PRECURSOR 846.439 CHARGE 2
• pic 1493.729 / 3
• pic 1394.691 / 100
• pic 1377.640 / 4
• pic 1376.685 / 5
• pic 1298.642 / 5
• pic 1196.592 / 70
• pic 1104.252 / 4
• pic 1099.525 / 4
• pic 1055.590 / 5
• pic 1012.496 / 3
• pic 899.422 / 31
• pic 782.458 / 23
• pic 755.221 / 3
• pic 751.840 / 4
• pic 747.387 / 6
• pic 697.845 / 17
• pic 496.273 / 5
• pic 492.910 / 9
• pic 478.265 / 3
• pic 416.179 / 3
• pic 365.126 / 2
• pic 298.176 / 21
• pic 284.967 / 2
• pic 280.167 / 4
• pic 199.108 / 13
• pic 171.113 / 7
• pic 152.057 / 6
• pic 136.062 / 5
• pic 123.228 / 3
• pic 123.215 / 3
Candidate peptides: {"TPVPTPSLPERTPGNE": 0.90}
Molecular formula: C73H118N20O26; Matched intensity: 79%; Cleavages seen: 7 of 15; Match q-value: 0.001; Taxon: Homo sapiens; Observed mass: 1690.863 Da; Order taken from the database: T1-P2, P4-T5, P9-T12, P13-E16
Peak labels:
• pic 1493.729 / 3 "?"
• pic 1394.691 / 100 "y13"
• pic 1377.640 / 4 "y13-NH3"
• pic 1376.685 / 5 "y13-H2O"
• pic 1298.642 / 5 "?"
• pic 1196.592 / 70 "y11"
• pic 1104.252 / 4 "?"
• pic 1099.525 / 4 "y10"
• pic 1055.590 / 5 "?"
• pic 1012.496 / 3 "y9"
• pic 899.422 / 31 "y8"
• pic 782.458 / 23 "?"
• pic 755.221 / 3 "?"
• pic 751.840 / 4 "?"
• pic 747.387 / 6 "y14 2+"
• pic 697.845 / 17 "y13 2+"
• pic 496.273 / 5 "b5"
• pic 492.910 / 9 "?"
• pic 478.265 / 3 "b5-H2O"
• pic 416.179 / 3 "y4"
• pic 365.126 / 2 "?"
• pic 298.176 / 21 "b3"
• pic 284.967 / 2 "?"
• pic 280.167 / 4 "b3-H2O"
• pic 199.108 / 13 "b2"
• pic 171.113 / 7 "a2"
• pic 152.057 / 6 "?"
• pic 136.062 / 5 "?"
• pic 123.228 / 3 "?"
• pic 123.215 / 3 "?"

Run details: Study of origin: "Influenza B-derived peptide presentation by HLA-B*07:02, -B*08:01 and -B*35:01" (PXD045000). Material from Homo sapiens was analysed. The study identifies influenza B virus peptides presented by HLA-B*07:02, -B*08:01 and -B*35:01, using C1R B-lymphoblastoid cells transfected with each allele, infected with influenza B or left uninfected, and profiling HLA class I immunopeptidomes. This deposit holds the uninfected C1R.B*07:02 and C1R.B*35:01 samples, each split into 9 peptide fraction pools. Conditions of this sample: strain: C1R.B*35:01; material: B-lymphoblastoid cells; genotype: transfected with HLA-B*35:01; treatment: uninfected; extract: HLA class I peptides immunopurified with W6/32 antibody; fraction: pool 4. The peptides were not produced by a protease digestion step. Which instrument? Q Exactive.